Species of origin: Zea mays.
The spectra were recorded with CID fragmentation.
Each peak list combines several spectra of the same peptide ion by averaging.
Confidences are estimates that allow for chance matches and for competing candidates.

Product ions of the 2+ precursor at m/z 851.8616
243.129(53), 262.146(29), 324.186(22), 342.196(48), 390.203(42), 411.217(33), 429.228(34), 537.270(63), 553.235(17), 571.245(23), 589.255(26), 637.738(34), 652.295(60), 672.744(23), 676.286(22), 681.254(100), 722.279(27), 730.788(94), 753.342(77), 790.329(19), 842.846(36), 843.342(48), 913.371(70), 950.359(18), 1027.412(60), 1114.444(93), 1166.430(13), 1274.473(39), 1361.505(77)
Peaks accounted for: 262.15 -> y2 +SR, 390.20 -> y3 +Q, 537.27 -> y4 +F, 652.30 -> y5 +D, 753.34 -> y6 +T, 913.37 -> y7 +C(+57.02), 1027.41 -> y8 +N, 1114.44 -> y9 +S, 1274.47 -> y10 +C(+57.02), 637.74 -> y10++, 1361.51 -> y11 +S, 681.25 -> y11++, 730.79 -> y12++ +V, 243.13 -> b2 +EL, 342.20 -> b3 +V, 429.23 -> b4 +S, 589.26 -> b5 +C(+57.02), 676.29 -> b6 +S, 790.33 -> b7 +N, 950.36 -> b8 +C(+57.02), 1166.43 -> b10 +TD, 672.74 -> y11-NH3++, 722.28 -> y12-NH3++, 324.19 -> b3-H2O, 411.22 -> b4-H2O, 571.25 -> b5-H2O, 842.85 -> precursor-H2O++, 843.34 -> precursor-NH3++
Sequences that fit:
#1 ELVSC(+57.02)SNC(+57.02)TDFQSR | 99%
Modifications: carbamidomethylation on C5 and carbamidomethylation on C8 | Formula: C67H107N21O27S2 | Calculated monoisotopic mass: 1701.7087 Da | Explained intensity: 99% | Stretches of unproven order: E1-L2, S13-R14